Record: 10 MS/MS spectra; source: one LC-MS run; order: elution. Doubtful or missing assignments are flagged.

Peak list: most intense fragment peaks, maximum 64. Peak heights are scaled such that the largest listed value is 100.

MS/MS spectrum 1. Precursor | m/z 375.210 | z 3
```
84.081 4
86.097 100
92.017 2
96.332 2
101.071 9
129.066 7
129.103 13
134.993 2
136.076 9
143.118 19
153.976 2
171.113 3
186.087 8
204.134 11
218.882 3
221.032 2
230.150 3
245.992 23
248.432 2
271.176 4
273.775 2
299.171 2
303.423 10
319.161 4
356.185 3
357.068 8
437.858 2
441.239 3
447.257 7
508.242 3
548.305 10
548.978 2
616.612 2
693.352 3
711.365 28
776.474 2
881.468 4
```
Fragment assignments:
- y2, 204.134
- y3, 319.161
- y4, 447.257
- y5, 548.305
- y6, 711.365
- y6++, 356.185
- y8, 881.468
- y8++, 441.239
- b2, 171.113
- b4, 299.171
- y1-H2O, 129.103
- y6-H2O, 693.352
- a2, 143.118
- a4, 271.176
- int. GA-CO, 101.071
- int. GA, 129.066
- int. GAG, 186.087
- int. TK, 230.150
- int. YTKD, 508.242
- K-NH3 immonium, 84.081
- L/I immonium, 86.097
- Y immonium, 136.076
Match: IGAGIYTKDGK selected as M+1
Posterior probability: 99%
Modified residues: none
Bonds covered: 8 of 10
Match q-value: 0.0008

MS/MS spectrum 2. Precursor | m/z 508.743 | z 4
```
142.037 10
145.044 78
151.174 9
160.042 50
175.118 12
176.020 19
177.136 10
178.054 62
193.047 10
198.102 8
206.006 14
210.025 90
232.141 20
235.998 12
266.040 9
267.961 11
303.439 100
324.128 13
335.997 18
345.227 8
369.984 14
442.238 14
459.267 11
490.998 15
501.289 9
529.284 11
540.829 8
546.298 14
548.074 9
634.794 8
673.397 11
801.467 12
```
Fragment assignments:
- y1, 175.118
- y2, 232.141
- y3, 345.227
- y4, 459.267
- y5, 546.298
- b3, 324.128
- b11++, 634.794
- y4-NH3, 442.238
Match: ADHFNDNLRGQESSNLGR selected as M+2
Posterior probability: 90%
Modified residues: none
Bonds covered: 7 of 17
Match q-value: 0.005

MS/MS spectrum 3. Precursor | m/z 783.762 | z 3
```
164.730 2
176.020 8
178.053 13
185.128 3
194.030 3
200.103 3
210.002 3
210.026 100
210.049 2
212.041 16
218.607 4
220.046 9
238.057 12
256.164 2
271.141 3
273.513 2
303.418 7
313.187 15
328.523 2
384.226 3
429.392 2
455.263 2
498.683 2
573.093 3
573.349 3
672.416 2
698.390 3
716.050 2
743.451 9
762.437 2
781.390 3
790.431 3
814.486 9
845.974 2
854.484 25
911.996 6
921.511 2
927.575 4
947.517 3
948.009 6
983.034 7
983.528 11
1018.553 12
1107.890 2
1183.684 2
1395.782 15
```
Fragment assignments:
- y5, 573.349
- y6, 672.416
- y7, 743.451
- y8, 814.486
- y9, 927.575
- y11, 1183.684
- y13, 1395.782
- y13++, 698.390
- y14++, 762.437
- y16++, 854.484
- y17++, 911.996
- y18++, 947.517
- y19++, 983.034
- y20++, 1018.553
- b2, 185.128
- b3, 313.187
- b4, 384.226
- b5, 455.263
- y16-NH3++, 845.974
- int. LAA, 256.164
- int. AQA, 271.141
- y19++ 13C, 983.528
Match: LAQAAADPSKPDQQLAAVQAARK selected as M+1
Posterior probability: 99%
Modified residues: none
Bonds covered: 14 of 22
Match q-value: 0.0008

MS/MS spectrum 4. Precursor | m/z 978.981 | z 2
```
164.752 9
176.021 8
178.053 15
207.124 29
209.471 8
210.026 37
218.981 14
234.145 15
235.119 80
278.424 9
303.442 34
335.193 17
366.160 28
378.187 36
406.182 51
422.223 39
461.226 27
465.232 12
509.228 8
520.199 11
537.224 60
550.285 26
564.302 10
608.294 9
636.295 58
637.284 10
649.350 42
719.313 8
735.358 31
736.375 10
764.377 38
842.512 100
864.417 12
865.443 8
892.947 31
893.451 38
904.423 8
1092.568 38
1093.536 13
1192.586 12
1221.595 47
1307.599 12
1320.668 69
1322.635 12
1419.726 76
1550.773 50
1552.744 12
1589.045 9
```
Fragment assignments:
- y2, 234.145
- y3, 335.193
- y4, 422.223
- y5, 550.285
- y6, 649.350
- y7, 764.377
- y10, 1092.568
- y11, 1221.595
- y12, 1320.668
- y13, 1419.726
- y14, 1550.773
- y16++, 892.947
- b4, 406.182
- b5, 537.224
- b6, 636.295
- b7, 735.358
- b8, 864.417
- b11, 1192.586
- b12, 1307.599
- b5-NH3, 520.199
- a4, 378.187
- a5, 509.228
- a6, 608.294
- int. PH-CO, 207.124
- int. PH, 235.119
- int. PHM, 366.160
- y16++ 13C, 893.451
Match: GNPHMVVETQVDVQSTSK selected as M+1
Posterior probability: 99%
Modified residues: none
Bonds covered: 12 of 17
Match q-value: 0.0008

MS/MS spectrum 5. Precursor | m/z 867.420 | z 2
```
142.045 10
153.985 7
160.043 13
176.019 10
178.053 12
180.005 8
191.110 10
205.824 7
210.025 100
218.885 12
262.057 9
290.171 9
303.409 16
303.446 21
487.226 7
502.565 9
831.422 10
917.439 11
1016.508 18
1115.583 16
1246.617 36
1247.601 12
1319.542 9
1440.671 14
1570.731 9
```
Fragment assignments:
- y8, 831.422
- y10, 1016.508
- y11, 1115.583
- y12, 1246.617
Match: TGNDVMVNAGSNSTPLR selected as M+1
Posterior probability: 90%
Modified residues: none
Bonds covered: 4 of 16
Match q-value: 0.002

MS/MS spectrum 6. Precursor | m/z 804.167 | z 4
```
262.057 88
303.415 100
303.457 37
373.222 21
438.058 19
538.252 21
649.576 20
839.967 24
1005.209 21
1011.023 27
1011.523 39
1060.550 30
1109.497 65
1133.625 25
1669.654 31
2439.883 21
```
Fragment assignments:
- y3, 373.222
- y10, 1133.625
- y16++, 839.967
- y19++, 1011.023
- y20++, 1060.550
- b10-H2O++, 538.252
- y19++ 13C, 1011.523
Match: GNPHMVVETQVDVQSTSKAATSTITKETPR selected as M+1
Posterior probability: 55%
Competing matches: anything else 45%

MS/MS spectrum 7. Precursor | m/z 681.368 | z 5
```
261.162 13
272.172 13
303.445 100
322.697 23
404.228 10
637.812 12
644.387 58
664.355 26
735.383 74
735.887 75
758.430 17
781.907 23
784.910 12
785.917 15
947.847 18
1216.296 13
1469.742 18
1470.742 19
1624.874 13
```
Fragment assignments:
- y2, 272.172
- y5, 644.387
- y5++, 322.697
- y6, 758.430
- y13, 1469.742
- y13++, 735.383
- y14++, 784.910
- b2, 261.162
- int. QFK, 404.228
- y13++ 13C, 735.887
- y13 13C, 1470.742
Match: LFTAQNIM(+15.99)RPQIQFKVPVDNSAQNPFKPR selected as M+2
Posterior probability: 55%
Competing matches: anything else 45%

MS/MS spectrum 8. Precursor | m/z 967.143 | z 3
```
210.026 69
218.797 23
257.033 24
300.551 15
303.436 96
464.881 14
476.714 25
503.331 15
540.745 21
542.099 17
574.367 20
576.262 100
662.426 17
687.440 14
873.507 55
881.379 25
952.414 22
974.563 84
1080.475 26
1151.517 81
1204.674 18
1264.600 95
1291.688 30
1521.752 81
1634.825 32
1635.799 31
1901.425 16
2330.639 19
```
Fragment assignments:
- y4, 503.331
- y5, 574.367
- y9, 974.563
- y12, 1291.688
- y14, 1521.752
- y15, 1634.825
- b7, 881.379
- b8, 952.414
- b8++, 476.714
- b9, 1080.475
- b9++, 540.745
- b10, 1151.517
- b10++, 576.262
- b11, 1264.600
Match: RAMTYEEAQALIDDSTETGEIAKSLR selected as M+1
Posterior probability: 99%
Modified residues: none
Bonds covered: 10 of 25
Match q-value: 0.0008

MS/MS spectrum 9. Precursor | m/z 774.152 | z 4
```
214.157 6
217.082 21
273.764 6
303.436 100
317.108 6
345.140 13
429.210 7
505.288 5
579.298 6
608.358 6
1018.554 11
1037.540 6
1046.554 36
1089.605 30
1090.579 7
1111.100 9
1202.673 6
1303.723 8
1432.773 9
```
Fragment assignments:
- y8, 1018.554
- y9, 1089.605
- y10, 1202.673
- y11, 1303.723
- y12, 1432.773
- y18++, 1046.554
- b2, 217.082
- b3, 345.140
- y18-H2O++, 1037.540
- int. NSD, 317.108
Match: SEQLNSDVKPSQSFIETLAEEKIQLMK selected as M+1
Posterior probability: 85%
Competing matches: anything else 15%
Modified residues: none
Bonds covered: 8 of 26
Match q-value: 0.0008

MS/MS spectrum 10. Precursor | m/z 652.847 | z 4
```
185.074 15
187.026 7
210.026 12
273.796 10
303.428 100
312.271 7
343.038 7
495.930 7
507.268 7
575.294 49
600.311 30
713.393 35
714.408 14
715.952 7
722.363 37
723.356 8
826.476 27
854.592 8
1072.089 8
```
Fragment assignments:
- y5, 575.294
- y6, 722.363
- b5, 600.311
- b6, 713.393
- b7, 826.476
Match: NRESLIIQTFKELNAQFGTQNR selected as M+1
Posterior probability: 55%
Competing matches: anything else 45%

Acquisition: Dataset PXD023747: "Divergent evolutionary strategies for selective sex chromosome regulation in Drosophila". organism=Drosophila virilis. The study asks how the dosage compensation complex selects X-chromosome binding sites in Drosophila virilis compared with D. melanogaster. FLAG-tagged virilis MSL2 was affinity-purified and its interacting proteins identified by label-free mass spectrometry against FLAG-only control pull-downs, with 4 biological replicates each. Sample details: treatment: FLAG-only control pull-down; extract: anti-FLAG affinity purification, on-bead tryptic digest. Protease used: trypsin. Acquisition details: instrument Q Exactive HF, fragmentation HCD.